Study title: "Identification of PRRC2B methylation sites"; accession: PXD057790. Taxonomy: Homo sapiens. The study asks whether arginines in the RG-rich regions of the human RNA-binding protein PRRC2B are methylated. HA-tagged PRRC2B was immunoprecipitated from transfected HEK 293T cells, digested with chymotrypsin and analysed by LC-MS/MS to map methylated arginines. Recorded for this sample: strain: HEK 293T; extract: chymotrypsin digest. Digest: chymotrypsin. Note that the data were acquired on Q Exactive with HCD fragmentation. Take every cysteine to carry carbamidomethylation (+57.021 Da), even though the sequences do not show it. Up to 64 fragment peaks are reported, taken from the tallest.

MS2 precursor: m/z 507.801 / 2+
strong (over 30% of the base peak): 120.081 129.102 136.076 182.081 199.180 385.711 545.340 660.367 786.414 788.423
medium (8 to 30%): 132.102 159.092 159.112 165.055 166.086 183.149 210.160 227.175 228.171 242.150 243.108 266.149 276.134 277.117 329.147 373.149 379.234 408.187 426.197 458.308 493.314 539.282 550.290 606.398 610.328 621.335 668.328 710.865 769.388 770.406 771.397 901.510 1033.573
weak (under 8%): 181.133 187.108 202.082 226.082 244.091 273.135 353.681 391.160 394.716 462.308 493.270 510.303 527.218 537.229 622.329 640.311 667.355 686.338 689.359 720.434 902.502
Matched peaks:
ion	m/z
y1	132.102
a2	199.180
b2	227.175
b7^2	385.711
y7^2	394.716
y4	458.308
b5-H2O	539.282
y5	545.340
y6	660.367
y7-NH3	771.397
y7	788.423
y8	901.510
Match: LLQDSGRIL (99%)
Mods: none
Elemental formula: C44H79N13O14
Calculated mass: 1013.5869 Da
Share of listed intensity explained: 35%
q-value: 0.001
Protein: tRNA (34-2'-O)-methyltransferase regulator WDR6 (WDR6, Q9NNW5)
Position in protein: 892-900
Neutral mass: 1013.587 Da
Order not fixed by the main ion series: G6-R7
Probable second peptide in the scan: KVPPAINQF, charge 2, m/z 507.29; its peaks: y1 166.086, b2 228.171, y3 408.187, b5 493.314, b6 606.398, y6 689.359, y7 786.414